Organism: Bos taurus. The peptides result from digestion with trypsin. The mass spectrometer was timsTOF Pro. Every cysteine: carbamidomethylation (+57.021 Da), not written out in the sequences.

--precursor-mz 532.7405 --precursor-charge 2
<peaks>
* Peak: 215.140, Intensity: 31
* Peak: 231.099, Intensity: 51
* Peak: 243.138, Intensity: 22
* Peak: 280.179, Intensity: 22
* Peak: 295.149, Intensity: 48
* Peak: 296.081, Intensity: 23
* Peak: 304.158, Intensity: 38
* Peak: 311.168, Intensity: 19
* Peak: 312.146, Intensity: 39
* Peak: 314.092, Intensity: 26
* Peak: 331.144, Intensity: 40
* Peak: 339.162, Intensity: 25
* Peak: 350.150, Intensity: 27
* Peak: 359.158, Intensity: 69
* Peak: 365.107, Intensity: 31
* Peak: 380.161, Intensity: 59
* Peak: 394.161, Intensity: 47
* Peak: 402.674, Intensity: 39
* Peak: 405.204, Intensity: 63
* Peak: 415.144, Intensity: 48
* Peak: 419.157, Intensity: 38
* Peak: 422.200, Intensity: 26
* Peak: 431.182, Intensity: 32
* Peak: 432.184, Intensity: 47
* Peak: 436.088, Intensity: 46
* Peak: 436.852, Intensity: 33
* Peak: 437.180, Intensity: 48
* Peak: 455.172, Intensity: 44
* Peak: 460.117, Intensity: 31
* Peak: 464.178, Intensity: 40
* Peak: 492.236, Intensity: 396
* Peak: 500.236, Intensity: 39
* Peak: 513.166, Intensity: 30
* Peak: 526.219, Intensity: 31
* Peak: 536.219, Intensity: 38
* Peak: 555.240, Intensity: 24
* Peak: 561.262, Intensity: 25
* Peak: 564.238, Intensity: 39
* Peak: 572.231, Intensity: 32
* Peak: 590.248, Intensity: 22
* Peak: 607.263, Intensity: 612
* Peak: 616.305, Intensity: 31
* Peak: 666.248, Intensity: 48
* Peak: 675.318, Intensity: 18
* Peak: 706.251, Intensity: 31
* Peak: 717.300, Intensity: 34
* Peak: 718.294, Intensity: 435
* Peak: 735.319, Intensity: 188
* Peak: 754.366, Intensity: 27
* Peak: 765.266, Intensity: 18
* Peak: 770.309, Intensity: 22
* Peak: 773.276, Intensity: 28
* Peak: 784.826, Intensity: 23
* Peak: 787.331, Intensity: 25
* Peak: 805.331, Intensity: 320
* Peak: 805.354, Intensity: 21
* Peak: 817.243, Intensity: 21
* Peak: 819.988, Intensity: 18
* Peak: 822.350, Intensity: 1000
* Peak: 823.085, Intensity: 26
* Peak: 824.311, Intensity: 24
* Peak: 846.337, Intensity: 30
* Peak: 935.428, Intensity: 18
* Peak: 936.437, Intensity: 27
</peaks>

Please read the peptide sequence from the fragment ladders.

The precursor appears at m/z 532.7405 with charge 2+; its neutral mass is 1063.466 Da.

Stepping through the y ions from the C-terminus, beginning from water plus a proton (19.018):
y2 304.158: +285.140 = a gap that could be E + R, or V + W
y3 405.204: +101.046 = T
y4 492.236: +87.032 = S
y5 607.263: +115.027 = D
y6 735.319: +128.056 = Q
y7 822.350: +87.031 = S
y8 935.428: +113.078 = L/I
MH+ minus the last y ion: 129.05 = E

Combined: ELSQDST[285.140 Da]. These steps give only the mass of each gap. Mass does not tell L from I, so L stands for either.

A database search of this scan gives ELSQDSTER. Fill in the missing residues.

285.140 = ER (calculated 285.144)
Whole peptide: calculated 1063.478 Da, measured 1063.466.

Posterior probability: 99%
Fragment ions: y_7 at 822.35, y_5 at 607.26, y_6-NH3 at 718.29, y_4 at 492.24, y_7-NH3 at 805.33, y_6 at 735.32, y_6-H2O(2+) at 359.16, y_3 at 405.20, y_7-H2O(2+) at 402.67, y_2 at 304.16, y_6-H2O at 717.30, a_2 at 215.14, b_5-H2O at 555.24, y_8 at 935.43